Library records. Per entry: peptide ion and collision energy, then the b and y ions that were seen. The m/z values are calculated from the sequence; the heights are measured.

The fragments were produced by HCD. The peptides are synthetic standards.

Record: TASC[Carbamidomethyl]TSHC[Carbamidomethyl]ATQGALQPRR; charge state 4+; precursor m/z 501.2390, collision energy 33
173.092 35 b2
175.119 16 y1
214.640 2 y3²⁺
335.211 2 y5²⁺
399.241 12 y7²⁺
428.273 7 y3
463.270 11 y8²⁺
465.574 25 y12³⁺
494.585 12 y13³⁺
513.794 21 y9²⁺
528.267 22 y14³⁺
549.312 36 y10²⁺
556.331 2 y4
581.611 29 y15³⁺
610.621 100 y16³⁺
629.328 77 y11²⁺
634.300 20 y17³⁺
697.857 41 y12²⁺
741.373 44 y13²⁺
791.897 62 y14²⁺
797.474 3 y7
871.912 9 y15²⁺

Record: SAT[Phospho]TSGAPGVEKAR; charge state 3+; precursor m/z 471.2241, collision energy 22
159.076 34 b2
175.119 2 y1
252.150 2 y4²⁺
340.090 13 b3
374.251 2 y3
378.722 44 y7²⁺
414.240 5 y8²⁺
441.138 2 b4
442.751 39 y9²⁺
486.267 100 y10²⁺
503.294 8 y4
536.791 65 y11²⁺
627.298 34 y12²⁺
659.383 4 y6
662.816 2 y13²⁺
756.436 15 y7
971.527 2 y10

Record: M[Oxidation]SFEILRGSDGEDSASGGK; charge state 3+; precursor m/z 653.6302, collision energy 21
235.075 44 b2
382.143 22 b3
447.231 11 b7²⁺
576.771 11 b10²⁺
611.768 22 y13²⁺
621.284 11 y7
624.270 11 b5
668.310 67 y14²⁺
724.852 56 y15²⁺
789.374 89 y16²⁺
807.348 11 y9
862.908 100 y17²⁺
906.424 33 y18²⁺

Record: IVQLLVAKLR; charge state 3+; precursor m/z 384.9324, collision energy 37
175.119 74 y1
213.160 17 b2
244.171 3 y4²⁺
288.203 19 y2
293.705 7 y5²⁺
341.218 18 b3
350.247 5 y6²⁺
406.789 1 y7²⁺
416.298 26 y3
454.302 2 b4
487.335 100 y4
586.404 99 y5
699.488 93 y6
812.572 50 y7
940.630 3 y8

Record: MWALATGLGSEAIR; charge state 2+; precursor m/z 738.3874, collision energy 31
175.119 10 y1
288.203 4 y2
318.127 69 b2
359.240 7 y3
389.164 96 b3
488.283 4 y4
502.248 12 b4
544.309 1 y11²⁺
573.285 7 b5
575.315 7 y5
632.336 42 y6
674.333 5 b6
731.354 3 b7
745.420 19 y7
802.442 61 y8
844.439 3 b8
903.489 96 y9
974.527 100 y10
1087.611 48 y11
1158.648 64 y12
1344.727 2 y13

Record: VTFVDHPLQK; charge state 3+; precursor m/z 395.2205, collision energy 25
138.089 4 y2²⁺
147.113 16 y1
201.123 29 b2
243.158 6 y4²⁺
275.171 6 y2
311.687 7 y5²⁺
348.192 2 b3
369.201 15 y6²⁺
388.255 4 y3
418.735 34 y7²⁺
485.308 49 y4
492.269 100 y8²⁺
542.793 64 y9²⁺
562.287 2 b5
622.367 18 y5
737.394 50 y6
836.462 37 y7
983.531 1 y8

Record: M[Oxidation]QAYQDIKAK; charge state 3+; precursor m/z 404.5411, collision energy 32
147.113 28 y1
173.626 2 y3²⁺
218.150 66 y2
230.168 87 y4²⁺
276.101 46 b2
287.682 8 y5²⁺
346.245 100 y3
347.138 59 b3
351.711 8 y6²⁺
433.243 30 y7²⁺
459.329 41 y4
468.761 7 y8²⁺
510.202 17 b4
574.356 71 y5
638.260 1 b5
702.414 33 y6
753.287 3 b6
865.478 7 y7

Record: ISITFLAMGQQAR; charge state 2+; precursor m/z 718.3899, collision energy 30
175.119 8 y1
201.123 15 b2
246.156 5 y2
314.207 3 b3
374.215 5 y3
415.255 8 b4
502.273 8 y4
559.295 47 y5
562.324 5 b5
690.335 58 y6
761.372 100 y7
874.456 71 y8
1021.525 49 y9
1122.572 51 y10
1235.656 8 y11
1322.688 6 y12

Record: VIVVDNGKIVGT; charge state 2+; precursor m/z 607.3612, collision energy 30
120.066 23 y1
177.087 12 y2
213.160 100 b2
312.228 38 b3
411.297 3 b4
413.245 4 b8²⁺
501.285 3 y10²⁺
517.334 1 y5
574.356 5 y6
688.399 10 y7
803.426 32 y8
825.483 20 b8
902.494 28 y9
938.567 12 b9
1001.563 31 y10
1037.635 5 b10

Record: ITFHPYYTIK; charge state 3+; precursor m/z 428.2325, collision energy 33
147.113 29 y1
215.139 7 b2
260.197 10 y2
361.245 15 y3
392.716 12 y6²⁺
461.245 37 y7²⁺
499.266 1 b4
524.308 14 y4
534.779 3 y8²⁺
585.303 9 y9²⁺
687.371 13 y5
784.424 100 y6
921.483 7 y7

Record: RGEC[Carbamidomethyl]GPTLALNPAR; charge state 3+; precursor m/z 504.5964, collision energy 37
172.108 4 y3²⁺
175.119 32 y1
214.130 2 b2
229.130 5 y4²⁺
246.156 4 y2
252.105 2 b4²⁺
280.616 2 b5²⁺
329.142 2 b6²⁺
343.172 7 b3
343.209 60 y3
379.666 13 b7²⁺
457.252 76 y4
503.203 15 b4
560.225 86 b5
570.336 83 y5
641.373 100 y6
754.457 30 y7
758.325 52 b7
855.505 12 y8
871.409 20 b8
942.446 23 b9
1055.530 2 b10

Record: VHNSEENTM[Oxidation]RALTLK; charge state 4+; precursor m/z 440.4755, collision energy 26
147.113 29 y1
237.135 57 b2
260.197 13 y2
284.130 16 b5²⁺
348.651 6 b6²⁺
351.178 35 b3
351.237 7 y6²⁺
361.245 19 y3
424.755 22 y7²⁺
438.210 55 b4
441.231 19 y11³⁺
474.329 5 y4
475.279 59 y8²⁺
532.300 100 y9²⁺
553.942 2 y14³⁺
567.252 54 b5
596.821 72 y10²⁺
661.343 2 y11²⁺
696.295 12 b6
810.338 3 b7

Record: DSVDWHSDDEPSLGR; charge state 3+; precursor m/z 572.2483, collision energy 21
203.066 29 b2
232.140 4 y2
265.158 62 y5²⁺
302.135 5 b3
345.224 3 y3
417.162 5 b4
432.257 9 y4
529.197 3 b9²⁺
529.309 54 y5
556.752 9 y10²⁺
593.718 16 b10²⁺
642.244 3 b11²⁺
649.792 23 y11²⁺
658.352 3 y6
707.305 100 y12²⁺
740.300 1 b6
756.839 85 y13²⁺
773.379 2 y7
800.355 2 y14²⁺
942.359 1 b8
975.438 3 y9
1057.386 3 b9
1186.428 13 b10